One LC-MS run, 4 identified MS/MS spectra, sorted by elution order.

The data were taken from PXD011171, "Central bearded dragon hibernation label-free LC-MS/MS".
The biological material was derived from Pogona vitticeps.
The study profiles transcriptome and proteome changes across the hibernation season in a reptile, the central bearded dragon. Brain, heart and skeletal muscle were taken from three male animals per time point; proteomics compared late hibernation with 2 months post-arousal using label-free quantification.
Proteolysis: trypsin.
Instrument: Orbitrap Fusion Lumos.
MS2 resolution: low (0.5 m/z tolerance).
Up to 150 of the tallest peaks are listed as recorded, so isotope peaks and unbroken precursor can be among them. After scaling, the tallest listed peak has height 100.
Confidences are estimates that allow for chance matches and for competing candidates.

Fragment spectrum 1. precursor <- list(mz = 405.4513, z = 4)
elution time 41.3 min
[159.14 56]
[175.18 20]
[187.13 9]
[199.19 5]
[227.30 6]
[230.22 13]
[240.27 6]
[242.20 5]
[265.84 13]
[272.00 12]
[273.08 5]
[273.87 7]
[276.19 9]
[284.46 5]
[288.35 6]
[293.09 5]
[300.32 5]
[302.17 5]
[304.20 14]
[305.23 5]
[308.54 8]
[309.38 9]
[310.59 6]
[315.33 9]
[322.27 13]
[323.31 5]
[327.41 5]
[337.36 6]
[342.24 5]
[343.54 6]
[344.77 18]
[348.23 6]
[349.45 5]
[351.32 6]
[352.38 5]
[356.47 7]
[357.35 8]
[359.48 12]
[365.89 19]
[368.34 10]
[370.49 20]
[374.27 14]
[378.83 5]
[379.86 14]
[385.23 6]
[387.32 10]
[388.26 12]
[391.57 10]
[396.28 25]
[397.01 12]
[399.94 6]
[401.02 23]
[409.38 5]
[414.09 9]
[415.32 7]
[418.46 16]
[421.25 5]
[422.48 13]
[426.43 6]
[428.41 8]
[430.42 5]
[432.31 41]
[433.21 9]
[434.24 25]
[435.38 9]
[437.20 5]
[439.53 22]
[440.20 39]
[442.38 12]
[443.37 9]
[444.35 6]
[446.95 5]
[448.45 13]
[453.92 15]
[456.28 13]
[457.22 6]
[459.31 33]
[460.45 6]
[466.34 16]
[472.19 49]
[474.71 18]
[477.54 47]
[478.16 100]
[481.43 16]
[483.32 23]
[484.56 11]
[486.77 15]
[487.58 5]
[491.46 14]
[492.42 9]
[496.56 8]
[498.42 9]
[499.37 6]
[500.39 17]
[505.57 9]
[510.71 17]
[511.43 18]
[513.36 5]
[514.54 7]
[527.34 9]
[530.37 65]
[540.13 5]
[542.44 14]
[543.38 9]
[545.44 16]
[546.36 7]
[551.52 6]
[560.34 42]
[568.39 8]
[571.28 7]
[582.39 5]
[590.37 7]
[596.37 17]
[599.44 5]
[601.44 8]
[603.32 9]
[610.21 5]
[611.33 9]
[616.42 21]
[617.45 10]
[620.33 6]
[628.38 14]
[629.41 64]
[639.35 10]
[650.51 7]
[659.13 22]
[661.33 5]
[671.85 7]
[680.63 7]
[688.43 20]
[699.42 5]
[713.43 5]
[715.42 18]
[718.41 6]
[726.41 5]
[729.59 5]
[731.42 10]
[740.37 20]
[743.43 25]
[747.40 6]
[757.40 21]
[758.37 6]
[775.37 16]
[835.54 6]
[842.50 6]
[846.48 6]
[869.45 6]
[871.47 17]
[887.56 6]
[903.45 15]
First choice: SGDQRGNFQVAHFR
Confidence in the match: 99%
Also possible: nothing close
PTMs: none; Matched intensity: 16%; Protein match: Phosphatidylethanolamine-binding protein 1 (PEBP1, A0A6J0SCF1); Residues: 142-155; Taxon: Pogona vitticeps
Peaks accounted for: 175.18 is y1 | 304.20 is y2-H2O | 322.27 is y2 | 388.26 is b4 | 459.31 is y3 | 460.45 is y3 iso1 | 530.37 is y4 | 545.44 is b10 2+ | 616.42 is y10 2+ | 629.41 is y5 | 715.42 is b7 | 757.40 is y6 | 758.37 is y6 iso1

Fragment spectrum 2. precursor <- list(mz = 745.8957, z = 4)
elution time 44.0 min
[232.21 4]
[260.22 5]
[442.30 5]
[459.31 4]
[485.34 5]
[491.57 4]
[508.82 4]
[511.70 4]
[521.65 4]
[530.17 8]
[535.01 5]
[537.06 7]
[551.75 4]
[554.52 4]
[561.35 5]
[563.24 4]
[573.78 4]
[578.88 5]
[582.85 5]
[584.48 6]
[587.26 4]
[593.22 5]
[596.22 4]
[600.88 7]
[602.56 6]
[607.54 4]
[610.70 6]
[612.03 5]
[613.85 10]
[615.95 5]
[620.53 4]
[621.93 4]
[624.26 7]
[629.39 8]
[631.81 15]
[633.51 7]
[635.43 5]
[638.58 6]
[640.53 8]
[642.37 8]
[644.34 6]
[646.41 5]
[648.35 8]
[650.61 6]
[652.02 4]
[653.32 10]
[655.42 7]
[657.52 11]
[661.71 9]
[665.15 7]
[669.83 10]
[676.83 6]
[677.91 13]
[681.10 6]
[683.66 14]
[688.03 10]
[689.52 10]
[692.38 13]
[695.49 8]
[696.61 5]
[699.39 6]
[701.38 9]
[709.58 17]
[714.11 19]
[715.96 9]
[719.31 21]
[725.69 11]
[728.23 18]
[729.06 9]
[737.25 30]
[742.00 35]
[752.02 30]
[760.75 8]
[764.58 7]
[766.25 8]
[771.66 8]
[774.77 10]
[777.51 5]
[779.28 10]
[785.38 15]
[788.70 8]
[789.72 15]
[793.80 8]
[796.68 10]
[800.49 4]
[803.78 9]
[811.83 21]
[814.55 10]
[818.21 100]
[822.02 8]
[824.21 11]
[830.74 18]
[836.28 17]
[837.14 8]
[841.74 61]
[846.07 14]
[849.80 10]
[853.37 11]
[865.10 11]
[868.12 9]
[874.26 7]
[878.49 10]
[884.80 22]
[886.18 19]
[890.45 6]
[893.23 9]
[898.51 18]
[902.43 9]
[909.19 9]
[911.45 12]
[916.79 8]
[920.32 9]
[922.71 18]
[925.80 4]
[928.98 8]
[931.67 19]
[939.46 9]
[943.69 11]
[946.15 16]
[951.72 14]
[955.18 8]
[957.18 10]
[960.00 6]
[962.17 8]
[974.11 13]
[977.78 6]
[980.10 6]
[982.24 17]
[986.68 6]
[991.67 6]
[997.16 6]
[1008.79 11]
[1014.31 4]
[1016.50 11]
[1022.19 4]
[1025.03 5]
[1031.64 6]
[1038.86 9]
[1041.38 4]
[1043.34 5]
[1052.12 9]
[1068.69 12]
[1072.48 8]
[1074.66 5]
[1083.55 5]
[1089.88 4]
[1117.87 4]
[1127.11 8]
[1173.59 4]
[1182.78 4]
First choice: AGSNEAPTPHKAEKAPLNVHLESIQVSR
Confidence in the match: 99%
Also possible: nothing close
PTMs: none; Matched intensity: 20%; Protein match: Synaptopodin 2-like protein (SYNPO2L, A0A6J0TH30); Residues: 473-500; Taxon: Pogona vitticeps
Peaks accounted for: 530.17 is b6 | 689.52 is y6 | 728.23 is b8 | 729.06 is b8 iso1 | 752.02 is y20 3+ | 818.21 is y7 | 841.74 is y23 3+ | 846.07 is y15 2+ | 946.15 is y17 2+ | 957.18 is b19 2+ | 1068.69 is y9 | 1072.48 is b11-H2O

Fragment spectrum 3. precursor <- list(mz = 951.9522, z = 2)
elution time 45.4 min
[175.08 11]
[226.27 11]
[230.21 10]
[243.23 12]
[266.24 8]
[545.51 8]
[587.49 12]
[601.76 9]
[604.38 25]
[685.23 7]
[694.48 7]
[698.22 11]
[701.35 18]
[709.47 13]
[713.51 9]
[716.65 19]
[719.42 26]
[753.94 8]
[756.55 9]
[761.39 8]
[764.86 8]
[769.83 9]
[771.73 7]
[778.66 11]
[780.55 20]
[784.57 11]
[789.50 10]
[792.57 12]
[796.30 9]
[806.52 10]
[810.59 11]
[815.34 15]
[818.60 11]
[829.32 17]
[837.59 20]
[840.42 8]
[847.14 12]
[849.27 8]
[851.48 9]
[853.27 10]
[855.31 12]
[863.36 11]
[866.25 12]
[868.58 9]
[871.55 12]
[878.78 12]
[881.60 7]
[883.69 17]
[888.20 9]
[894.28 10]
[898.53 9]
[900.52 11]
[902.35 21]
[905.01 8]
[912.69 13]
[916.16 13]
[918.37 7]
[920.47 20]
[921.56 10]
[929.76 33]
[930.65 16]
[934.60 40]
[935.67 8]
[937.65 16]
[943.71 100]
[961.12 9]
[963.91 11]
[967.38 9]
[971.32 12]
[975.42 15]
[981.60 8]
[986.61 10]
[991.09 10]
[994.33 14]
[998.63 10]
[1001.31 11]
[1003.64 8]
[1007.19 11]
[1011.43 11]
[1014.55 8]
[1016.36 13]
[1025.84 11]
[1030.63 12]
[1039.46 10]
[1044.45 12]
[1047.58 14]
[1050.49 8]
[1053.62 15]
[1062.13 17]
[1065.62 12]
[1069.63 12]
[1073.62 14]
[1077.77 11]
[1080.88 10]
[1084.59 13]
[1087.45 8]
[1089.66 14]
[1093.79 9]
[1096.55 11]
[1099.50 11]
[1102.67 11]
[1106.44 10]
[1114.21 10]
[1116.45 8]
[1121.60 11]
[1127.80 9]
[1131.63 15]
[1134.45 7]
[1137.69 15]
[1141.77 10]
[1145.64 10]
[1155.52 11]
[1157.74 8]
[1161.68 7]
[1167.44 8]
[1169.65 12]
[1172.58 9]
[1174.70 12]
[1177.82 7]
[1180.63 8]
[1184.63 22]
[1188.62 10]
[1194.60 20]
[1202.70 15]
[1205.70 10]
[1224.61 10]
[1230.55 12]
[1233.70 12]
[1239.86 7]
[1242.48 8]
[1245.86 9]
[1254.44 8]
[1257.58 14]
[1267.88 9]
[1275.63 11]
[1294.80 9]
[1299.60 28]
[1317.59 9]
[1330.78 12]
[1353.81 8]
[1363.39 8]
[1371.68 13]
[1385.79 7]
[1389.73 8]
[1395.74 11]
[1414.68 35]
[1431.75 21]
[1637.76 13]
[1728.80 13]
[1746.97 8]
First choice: TQNKPEEELDDWSRR
Confidence in the match: 99%
Also possible: nothing close
PTMs: none; Matched intensity: 15%; Protein match: LIM domain-binding protein 3 isoform X1 (LDB3, A0A6J0ULN4); Residues: 265-279; Taxon: Pogona vitticeps
Peaks accounted for: 175.08 is y1 | 230.21 is b2 | 604.38 is y4 | 719.42 is y5 | 780.55 is y12 2+ | 837.59 is y13 2+ | 1069.63 is b9 | 1167.44 is b10-NH3 | 1184.63 is b10 | 1188.62 is y9-NH3 | 1205.70 is y9 | 1299.60 is b11 | 1317.59 is y10-NH3 | 1414.68 is y11-NH3 | 1431.75 is y11 | 1728.80 is b14

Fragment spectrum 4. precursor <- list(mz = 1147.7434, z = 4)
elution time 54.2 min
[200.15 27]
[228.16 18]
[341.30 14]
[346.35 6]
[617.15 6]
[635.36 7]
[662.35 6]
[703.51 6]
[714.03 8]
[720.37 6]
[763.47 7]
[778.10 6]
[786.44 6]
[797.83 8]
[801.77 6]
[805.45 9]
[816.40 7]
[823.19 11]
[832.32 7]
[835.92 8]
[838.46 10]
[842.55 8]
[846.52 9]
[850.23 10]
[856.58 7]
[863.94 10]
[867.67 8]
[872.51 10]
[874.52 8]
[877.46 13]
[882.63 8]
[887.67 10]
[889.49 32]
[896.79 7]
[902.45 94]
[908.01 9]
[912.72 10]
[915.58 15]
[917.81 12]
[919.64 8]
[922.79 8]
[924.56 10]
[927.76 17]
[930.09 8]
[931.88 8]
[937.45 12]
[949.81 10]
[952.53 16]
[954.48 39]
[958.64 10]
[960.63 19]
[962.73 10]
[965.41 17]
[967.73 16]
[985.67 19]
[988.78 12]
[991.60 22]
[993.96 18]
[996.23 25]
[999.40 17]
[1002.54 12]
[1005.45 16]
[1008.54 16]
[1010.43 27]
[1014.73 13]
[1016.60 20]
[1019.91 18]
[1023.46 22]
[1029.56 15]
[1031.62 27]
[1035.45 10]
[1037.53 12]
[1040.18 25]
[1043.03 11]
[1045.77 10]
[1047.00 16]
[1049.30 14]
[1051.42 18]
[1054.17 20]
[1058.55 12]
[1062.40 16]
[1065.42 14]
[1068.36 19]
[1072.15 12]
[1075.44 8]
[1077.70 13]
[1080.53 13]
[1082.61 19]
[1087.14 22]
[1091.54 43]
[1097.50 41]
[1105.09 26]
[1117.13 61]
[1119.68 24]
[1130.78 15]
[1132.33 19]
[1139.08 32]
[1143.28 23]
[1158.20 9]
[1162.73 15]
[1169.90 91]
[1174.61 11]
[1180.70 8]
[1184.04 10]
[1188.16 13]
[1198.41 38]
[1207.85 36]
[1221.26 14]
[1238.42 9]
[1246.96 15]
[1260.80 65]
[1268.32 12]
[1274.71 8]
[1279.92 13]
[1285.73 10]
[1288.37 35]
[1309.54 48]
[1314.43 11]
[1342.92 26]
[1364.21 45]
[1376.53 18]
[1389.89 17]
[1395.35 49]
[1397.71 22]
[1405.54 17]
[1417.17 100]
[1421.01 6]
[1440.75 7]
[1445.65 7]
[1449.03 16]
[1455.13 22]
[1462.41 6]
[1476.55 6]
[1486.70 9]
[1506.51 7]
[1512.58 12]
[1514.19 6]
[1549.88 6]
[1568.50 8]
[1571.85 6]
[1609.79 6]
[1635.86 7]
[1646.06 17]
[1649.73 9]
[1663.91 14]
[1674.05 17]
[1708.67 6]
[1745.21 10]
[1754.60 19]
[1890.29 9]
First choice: NLIGTYM[Oxidation]C[Carbamidomethyl]IC[Carbamidomethyl]GPGFQPRPDGEGC[Carbamidomethyl]VDENEC[Carbamidomethyl]QSKPGLC[Carbamidomethyl]ENGR
Confidence in the match: 98%
Also possible: nothing close
PTMs: oxidation on M7, carbamidomethylation on C8, carbamidomethylation on C10, carbamidomethylation on C23, carbamidomethylation on C29 and carbamidomethylation on C36; Matched intensity: 30%; Protein match: Fibrillin-1 isoform X1 (FBN1, A0ABM5EYF8); Residues: 2316-2355; Taxon: Pogona vitticeps
Peaks accounted for: 200.15 is a2 | 228.16 is b2 | 341.30 is b3 | 346.35 is y3 | 617.15 is y5-H2O | 635.36 is y5 | 662.35 is b6 | 703.51 is y12 2+ | 805.45 is y7 | 889.49 is y15 2+ | 902.45 is y8 | 954.48 is y25 3+ | 991.60 is b17 2+ | 1082.61 is b9 | 1097.50 is b19 2+ or y29 3+ | 1105.09 is y19 2+ | 1117.13 is b20-H2O 2+ | 1169.90 is y20 2+ or y31 3+ | 1198.41 is y21 2+ | 1260.80 is y33 3+ | 1309.54 is y34 3+ | 1364.21 is y35 3+ | 1405.54 is y12 | 1568.50 is y27 2+ | 1674.05 is y30 2+ | 1890.29 is y33 2+